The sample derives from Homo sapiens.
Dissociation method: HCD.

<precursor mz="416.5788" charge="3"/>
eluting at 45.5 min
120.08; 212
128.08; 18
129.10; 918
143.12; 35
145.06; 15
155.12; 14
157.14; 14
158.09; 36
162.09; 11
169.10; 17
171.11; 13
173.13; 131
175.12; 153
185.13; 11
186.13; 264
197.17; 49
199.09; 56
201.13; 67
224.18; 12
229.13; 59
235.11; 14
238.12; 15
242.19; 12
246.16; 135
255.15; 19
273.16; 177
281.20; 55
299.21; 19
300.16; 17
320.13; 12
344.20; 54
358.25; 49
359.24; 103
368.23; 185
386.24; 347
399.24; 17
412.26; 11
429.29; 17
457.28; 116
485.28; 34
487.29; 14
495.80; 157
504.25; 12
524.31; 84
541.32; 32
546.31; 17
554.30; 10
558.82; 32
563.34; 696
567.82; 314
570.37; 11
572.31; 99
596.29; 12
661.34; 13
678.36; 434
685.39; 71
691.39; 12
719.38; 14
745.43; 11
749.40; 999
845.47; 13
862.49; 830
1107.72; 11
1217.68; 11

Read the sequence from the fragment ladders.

The neutral mass of the precursor (m/z 416.5788, 3+) is 1246.715 Da.

y series | from C-terminus | start H2O + H+ (19.018):
y1 175.12: +156.10 = R
y2 246.16: +71.04 = A
y3 359.24: +113.08 = L/I
y5 563.34: +204.10 = a gap that may be F + G (this step gives no order)
y6 678.36: +115.02 = D
y7 749.40: +71.04 = A
y8 862.49: +113.09 = L/I
Step from the last y ion to MH+: 385.23 = an unresolved gap

b ladder (N-terminus first), start = proton (1.007):
b 145.06: +144.05 = a gap that may be G + S (this step gives no order)
b 386.24: +241.18 = a gap that may be K + L/I (this step gives no order)
b 570.37: +184.13 = a gap that may be A + L/I (this step gives no order)
b 685.39: +115.02 = D

What the steps support is {144.05}{241.18}LAD{204.10}LAR; they leave the rest open. Any L could be I.

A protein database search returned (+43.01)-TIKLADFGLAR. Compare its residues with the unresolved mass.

144.05 Da is (+43.01)-T, whose residues add up to 144.053.
241.18 Da is IK, whose residues add up to 241.179.
204.10 Da is FG, whose residues add up to 204.090.
Calculated mass 1246.703 Da; observed 1246.715 Da.

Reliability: 99%
Ion assignments:
| m/z | ion |
|---|---|
| 175.12 | y1 |
| 246.16 | y2 |
| 359.24 | y3 |
| 563.34 | y5 |
| 678.36 | y6 |
| 749.40 | y7 |
| 862.49 | y8 |
| 495.80 | y9^2+ |
| 145.06 | b1 |
| 386.24 | b3 |
| 570.37 | b5 |
| 685.39 | b6 |
| 158.09 | y1-NH3 |
| 229.13 | y2-NH3 |
| 399.24 | y4-NH3 |
| 546.31 | y5-NH3 |
| 661.34 | y6-NH3 |
| 845.47 | y8-NH3 |
| 487.29 | y9-NH3^2+ |
| 368.23 | b3-H2O |
| 358.25 | a3 |
| 143.12 | internal GL-CO |
| 157.14 | internal LA-CO |
| 171.11 | internal GL |
| 185.13 | internal LA |
| 242.19 | internal IK |
| 300.16 | internal LAD |
| 320.13 | internal DFG |
| 120.08 | imm(F) |